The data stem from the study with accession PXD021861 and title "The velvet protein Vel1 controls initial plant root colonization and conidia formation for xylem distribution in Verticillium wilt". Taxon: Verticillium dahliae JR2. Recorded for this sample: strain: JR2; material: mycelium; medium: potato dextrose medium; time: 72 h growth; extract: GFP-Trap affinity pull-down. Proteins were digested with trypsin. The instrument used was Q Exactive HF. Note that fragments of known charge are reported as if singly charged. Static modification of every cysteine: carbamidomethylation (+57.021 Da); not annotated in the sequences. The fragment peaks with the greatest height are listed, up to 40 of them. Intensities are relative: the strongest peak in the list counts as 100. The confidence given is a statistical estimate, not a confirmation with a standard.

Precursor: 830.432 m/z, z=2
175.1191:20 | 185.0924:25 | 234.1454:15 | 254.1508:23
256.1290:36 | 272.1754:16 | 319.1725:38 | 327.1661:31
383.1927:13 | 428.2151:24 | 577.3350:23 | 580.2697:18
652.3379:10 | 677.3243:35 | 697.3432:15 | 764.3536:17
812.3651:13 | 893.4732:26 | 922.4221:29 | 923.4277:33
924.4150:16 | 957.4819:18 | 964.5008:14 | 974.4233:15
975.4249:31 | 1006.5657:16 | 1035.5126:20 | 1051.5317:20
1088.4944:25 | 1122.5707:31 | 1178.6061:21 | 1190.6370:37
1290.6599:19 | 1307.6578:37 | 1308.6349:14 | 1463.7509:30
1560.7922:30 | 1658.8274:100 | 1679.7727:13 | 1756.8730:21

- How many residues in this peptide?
  The peptide is 16 residues long.

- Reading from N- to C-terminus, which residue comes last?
  Arginine [R].

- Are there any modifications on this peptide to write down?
  No reportable modification.

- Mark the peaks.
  {"y1 +R": 175.1191, "y6": 652.3379, "y8 +QL": 893.4732, "y9 +L": 1006.5657, "y11 +GD": 1178.6061, "y12 +E": 1307.6578, "y14 +GV": 1463.7509, "y15 +P": 1560.7922, "b3 +VPG": 254.1508, "internal PGVE": 383.1927}

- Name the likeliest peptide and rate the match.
  VPGVEGDLQLTFGATR
How sure: highly likely, 90%

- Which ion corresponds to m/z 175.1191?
  m/z 175.1191, ion y1, the last residue (R), charge 1+.

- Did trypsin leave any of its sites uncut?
  No missed cleavages.